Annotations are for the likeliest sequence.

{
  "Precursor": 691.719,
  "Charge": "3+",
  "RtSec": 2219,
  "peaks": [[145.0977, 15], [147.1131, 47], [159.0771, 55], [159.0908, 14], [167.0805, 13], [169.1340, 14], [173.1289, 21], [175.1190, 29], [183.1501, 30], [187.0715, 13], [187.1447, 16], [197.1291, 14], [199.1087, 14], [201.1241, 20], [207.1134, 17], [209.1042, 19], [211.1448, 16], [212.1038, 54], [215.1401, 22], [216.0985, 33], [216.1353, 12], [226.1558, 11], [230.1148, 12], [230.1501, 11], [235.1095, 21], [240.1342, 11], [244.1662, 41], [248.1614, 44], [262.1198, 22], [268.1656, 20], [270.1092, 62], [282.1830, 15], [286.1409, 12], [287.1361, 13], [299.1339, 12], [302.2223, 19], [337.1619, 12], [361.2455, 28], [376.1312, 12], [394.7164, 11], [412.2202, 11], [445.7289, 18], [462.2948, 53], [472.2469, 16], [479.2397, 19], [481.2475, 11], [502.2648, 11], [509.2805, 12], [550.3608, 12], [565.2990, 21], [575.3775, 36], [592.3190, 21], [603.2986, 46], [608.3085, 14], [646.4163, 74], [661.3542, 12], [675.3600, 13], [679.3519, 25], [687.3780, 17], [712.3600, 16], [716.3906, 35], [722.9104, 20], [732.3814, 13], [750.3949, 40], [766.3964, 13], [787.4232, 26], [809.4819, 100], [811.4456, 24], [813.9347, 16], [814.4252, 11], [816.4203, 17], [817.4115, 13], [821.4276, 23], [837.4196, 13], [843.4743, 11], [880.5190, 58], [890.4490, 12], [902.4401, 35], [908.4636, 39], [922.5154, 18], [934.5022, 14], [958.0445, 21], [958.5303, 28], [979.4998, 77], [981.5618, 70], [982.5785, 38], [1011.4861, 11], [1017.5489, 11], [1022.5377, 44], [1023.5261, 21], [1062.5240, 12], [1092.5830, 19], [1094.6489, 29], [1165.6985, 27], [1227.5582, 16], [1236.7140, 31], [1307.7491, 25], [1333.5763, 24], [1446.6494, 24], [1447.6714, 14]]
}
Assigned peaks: y_1 +K at 147.11 | y_2 +T at 248.16 | y_3 +L at 361.25 | y_4 +T at 462.29 | y_5 +L at 575.38 | y_6 +A at 646.42 | y_7 +Y at 809.48 | y_8 +A at 880.52 | y_9 +T at 981.56 | y_10 +I at 1094.65 | y_11 +A at 1165.70 | y_12 +A at 1236.71 | y_13 +A at 1307.75 | y_14²⁺ +H at 722.91 | y_19²⁺ at 922.52 | y_20²⁺ +A at 958.04 | b_2 +AS at 159.08 | b_3 +A at 230.11 | b_4 +G at 287.14 | b_9 at 766.40 | b_10 +A at 837.42 | b_11 +A at 908.46 | b_12 +A at 979.50 | b_13 +I at 1092.58 | y_2-H2O at 230.15 | b_3-H2O at 212.10 | b_11-H2O at 890.45 | b_11-H2O²⁺ at 445.73 | b_12-H2O²⁺ at 481.25 | int. TL-CO at 187.14 | int. TL-H2O at 197.13 | int. AY-CO at 207.11 | int. AH at 209.10 | int. TL at 215.14 | int. SAG at 216.10 | int. AY at 235.11 | int. GAHA at 337.16
Candidates:
- ASAGTLGAHAAAITAYALTLTK	99%
PTMs: none; Formula: C92H153N25O29; Intensity explained: 49%; Neutral mass: 2072.135 Da; Residues whose order the peaks leave open: A1-S2, T5-A8

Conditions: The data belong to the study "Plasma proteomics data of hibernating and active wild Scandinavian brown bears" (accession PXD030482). Taxon: Ursus arctos arctos. EDTA plasma denatured with deoxycholate, reduced, alkylated, 50K MWCO filtration, permeate trypsin digested, StageTip desalted; nanoLC (C18, 60 min gradient) Q Exactive HF, data-dependent top-20 HCD, positive mode. Experimental condition: material: blood plasma (EDTA); extract: 50K MWCO filter permeate. Digestion of the proteins employed trypsin. MS/MS on Q Exactive HF, fragmentation by HCD.